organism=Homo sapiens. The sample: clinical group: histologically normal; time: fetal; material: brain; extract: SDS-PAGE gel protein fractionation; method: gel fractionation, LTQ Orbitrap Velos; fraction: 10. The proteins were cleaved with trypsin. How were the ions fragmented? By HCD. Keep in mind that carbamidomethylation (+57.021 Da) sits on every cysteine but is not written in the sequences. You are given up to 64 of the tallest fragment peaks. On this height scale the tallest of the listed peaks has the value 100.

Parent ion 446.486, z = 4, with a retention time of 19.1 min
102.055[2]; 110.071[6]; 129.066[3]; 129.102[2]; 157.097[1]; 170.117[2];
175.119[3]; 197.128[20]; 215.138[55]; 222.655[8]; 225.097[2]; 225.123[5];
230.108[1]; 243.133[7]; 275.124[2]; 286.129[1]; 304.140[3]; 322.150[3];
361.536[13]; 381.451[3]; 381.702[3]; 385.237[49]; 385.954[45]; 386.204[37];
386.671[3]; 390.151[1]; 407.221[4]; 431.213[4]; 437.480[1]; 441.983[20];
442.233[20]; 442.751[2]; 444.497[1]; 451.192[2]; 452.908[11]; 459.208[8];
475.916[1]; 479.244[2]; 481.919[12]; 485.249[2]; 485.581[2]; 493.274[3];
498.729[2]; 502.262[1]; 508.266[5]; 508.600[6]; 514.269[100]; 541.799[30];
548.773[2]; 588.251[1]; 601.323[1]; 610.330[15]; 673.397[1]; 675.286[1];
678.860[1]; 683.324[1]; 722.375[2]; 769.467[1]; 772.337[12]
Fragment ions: {"175.119": "y1", "222.655": "y3^2", "769.467": "y6", "385.237": "y6^2", "442.751": "y7^2", "493.274": "y8^2", "541.799": "y9^2", "361.536": "y9^3", "610.330": "y10^2", "407.221": "y10^3", "678.860": "y11^2", "452.908": "y11^3", "722.375": "y12^2", "481.919": "y12^3", "514.269": "y13^3", "385.954": "y13^4", "243.133": "b2", "601.323": "y10-18^2", "225.123": "b2-18", "683.324": "b6-18", "498.729": "b9-18^2", "102.055": "a1", "215.138": "a2", "441.983": "prec-18^4", "442.233": "prec-17^4", "197.128": "PV internal", "225.097": "SH internal", "275.124": "HH internal", "304.140": "PSH-18 internal", "322.150": "PSH internal", "451.192": "HPTD internal", "459.208": "PSHH internal", "110.071": "immonium H", "386.204": "y13^4+i"}
Proposed peptide: EIPSHHPTDPVELRR
Confidence: 0.99
Modifications: none | Chemical formula: C77H123N25O24 | Calculated mass: 1781.9173 Da | Matched intensity: 89% | Backbone bonds with an ion: 10 of 14 | Source protein: Receptor-type tyrosine-protein phosphatase delta (PTPRD, P23468) | Species: Homo sapiens